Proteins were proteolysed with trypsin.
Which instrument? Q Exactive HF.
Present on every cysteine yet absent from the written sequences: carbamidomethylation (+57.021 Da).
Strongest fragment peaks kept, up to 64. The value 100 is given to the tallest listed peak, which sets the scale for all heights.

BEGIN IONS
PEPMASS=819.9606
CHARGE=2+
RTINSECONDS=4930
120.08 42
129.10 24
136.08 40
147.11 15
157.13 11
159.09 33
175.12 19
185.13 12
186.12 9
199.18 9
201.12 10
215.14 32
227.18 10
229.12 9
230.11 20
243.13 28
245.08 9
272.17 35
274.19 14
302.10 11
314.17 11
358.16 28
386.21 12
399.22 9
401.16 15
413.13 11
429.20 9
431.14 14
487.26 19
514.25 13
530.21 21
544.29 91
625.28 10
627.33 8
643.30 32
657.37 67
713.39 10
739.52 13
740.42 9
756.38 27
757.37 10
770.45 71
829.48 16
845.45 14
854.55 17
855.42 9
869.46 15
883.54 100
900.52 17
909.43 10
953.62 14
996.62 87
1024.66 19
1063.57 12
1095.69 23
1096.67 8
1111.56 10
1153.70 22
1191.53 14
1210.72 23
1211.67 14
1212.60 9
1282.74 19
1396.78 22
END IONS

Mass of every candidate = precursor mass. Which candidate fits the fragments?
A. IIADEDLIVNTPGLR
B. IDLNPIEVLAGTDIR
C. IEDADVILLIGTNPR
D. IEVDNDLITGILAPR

IEDADVILLIGTNPR, listed as C. Matches among the b and y ions: 3 for A, 3 for B, 18 for C and 5 for D.

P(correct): 99%
Peak identities: {"883.54": "y8", "544.29": "y5", "996.62": "y9", "770.45": "y7", "657.37": "y6", "272.17": "y2", "643.30": "b6", "215.14": "a2", "243.13": "b2", "358.16": "b3", "756.38": "b7", "1095.69": "y10", "1210.72": "y11", "1396.78": "y13", "175.12": "y1", "487.26": "y4", "869.46": "b8", "401.16": "int(DADV)", "431.14": "int(EDAD)", "386.21": "y3", "302.10": "int(DAD)", "227.18": "int(IL)", "625.28": "b6-H2O", "399.22": "int(ADVI)", "245.08": "int(ED)", "199.18": "int(IL-CO)", "429.20": "b4"}